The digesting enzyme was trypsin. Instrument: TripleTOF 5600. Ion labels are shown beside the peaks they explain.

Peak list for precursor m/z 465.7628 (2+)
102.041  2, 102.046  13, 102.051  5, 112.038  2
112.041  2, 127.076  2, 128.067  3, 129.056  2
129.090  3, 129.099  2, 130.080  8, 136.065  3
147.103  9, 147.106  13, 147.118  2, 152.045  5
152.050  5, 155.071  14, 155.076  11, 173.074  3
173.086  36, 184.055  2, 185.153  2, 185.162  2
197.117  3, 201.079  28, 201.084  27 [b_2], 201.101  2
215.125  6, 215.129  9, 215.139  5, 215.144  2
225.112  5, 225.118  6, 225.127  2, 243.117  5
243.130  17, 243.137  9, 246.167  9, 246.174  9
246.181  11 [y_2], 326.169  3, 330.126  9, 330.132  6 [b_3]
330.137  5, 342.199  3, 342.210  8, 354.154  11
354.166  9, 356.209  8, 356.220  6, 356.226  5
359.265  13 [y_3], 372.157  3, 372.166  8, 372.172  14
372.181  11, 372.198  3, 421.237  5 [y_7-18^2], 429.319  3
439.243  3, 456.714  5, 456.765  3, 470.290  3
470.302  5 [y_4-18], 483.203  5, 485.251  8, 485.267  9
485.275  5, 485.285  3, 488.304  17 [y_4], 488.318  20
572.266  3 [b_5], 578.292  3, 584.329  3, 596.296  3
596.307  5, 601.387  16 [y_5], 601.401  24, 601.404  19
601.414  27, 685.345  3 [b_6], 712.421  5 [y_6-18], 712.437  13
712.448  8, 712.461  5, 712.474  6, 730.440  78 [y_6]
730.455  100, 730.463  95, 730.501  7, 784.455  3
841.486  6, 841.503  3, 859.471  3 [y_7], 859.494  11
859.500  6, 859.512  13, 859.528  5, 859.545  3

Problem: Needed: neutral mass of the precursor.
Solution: 929.511 Da, where the mass equals 2 times (m/z − 1.00728).

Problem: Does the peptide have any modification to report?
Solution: The answer is no.

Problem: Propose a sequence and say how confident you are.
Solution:
* AEEIELVK: 99%

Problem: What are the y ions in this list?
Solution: y2, y3, y4, y5, y6 and y7.